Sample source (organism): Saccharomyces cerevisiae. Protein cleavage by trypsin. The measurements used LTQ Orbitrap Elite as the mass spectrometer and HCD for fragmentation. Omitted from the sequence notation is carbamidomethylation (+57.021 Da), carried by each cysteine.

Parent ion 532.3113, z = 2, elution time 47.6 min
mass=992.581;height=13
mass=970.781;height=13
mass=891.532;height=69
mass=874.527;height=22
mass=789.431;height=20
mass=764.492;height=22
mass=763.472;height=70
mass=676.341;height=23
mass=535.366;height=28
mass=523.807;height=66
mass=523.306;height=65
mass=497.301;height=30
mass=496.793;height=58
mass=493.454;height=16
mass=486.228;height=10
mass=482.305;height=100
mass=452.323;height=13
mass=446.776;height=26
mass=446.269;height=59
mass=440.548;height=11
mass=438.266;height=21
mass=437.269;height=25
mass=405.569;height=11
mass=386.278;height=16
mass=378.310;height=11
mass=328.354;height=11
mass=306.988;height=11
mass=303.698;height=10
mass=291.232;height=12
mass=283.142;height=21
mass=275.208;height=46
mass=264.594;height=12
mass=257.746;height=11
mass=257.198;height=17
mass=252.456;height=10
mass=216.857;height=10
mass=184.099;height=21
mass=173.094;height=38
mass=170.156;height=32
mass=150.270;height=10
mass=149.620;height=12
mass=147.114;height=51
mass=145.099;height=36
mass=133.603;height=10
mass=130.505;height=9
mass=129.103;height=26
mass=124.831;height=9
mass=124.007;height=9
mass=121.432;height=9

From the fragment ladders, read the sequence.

Precursor neutral mass is 1062.608 Da (m/z 532.3113, charge state 2+).

y series, C-terminal residue first, counted from water plus a proton (19.018):
y1 147.114: +128.096 = K
y2 275.208: +128.094 = K
y4 535.366: +260.158 = a gap (could be F + L/I, in either order)
y ion 763.472: +228.106 = a gap (could be D + L/I, or E + V, or M + P, in either order)
y ion 891.532: +128.060 = Q
y ion 992.581: +101.049 = T
End of the y ladder to MH+: 71.03 = A

The b ladder begins at 1.007 (a proton) and is read from the N-terminus:
b2 173.094: +172.087 = a gap (could be A + T, in either order)
b ion 676.341: +503.247 = a gap, not read here
MH+ less water exceeds the last b ion by 369.26, corresponding to a gap, not read here

Between the cleavages of b 676.341 and y 535.366, by the precursor mass: 147.08 = F
Between the cleavages of b 676.341 and y 275.208, by the precursor mass: 113.07 = L/I

Sequence with mass gaps: ATQ<228.106>FLKK. Leu and Ile weigh the same, so both are written L.

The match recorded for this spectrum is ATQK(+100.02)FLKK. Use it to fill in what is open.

Gap 228.106 -> K(+100.02) (228.111)
The whole peptide comes to 1062.607 Da, against 1062.608 measured.

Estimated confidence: near certain, 99%
Peak annotations: 147.114 is y1 +K; 275.208 is y2 +K; 535.366 is y4 +FL; 763.472 is y5 +K(+100.02); 891.532 is y6 +Q; 446.269 is y6++; 992.581 is y7 +T; 496.793 is y7++; 173.094 is b2 +AT; 676.341 is b5 +QK(+100.02)F; 129.103 is y1-H2O; 257.198 is y2-H2O; 283.142 is b3-H2O; 145.099 is a2; 523.306 is p-H2O++; 523.807 is p-H2O++ isotope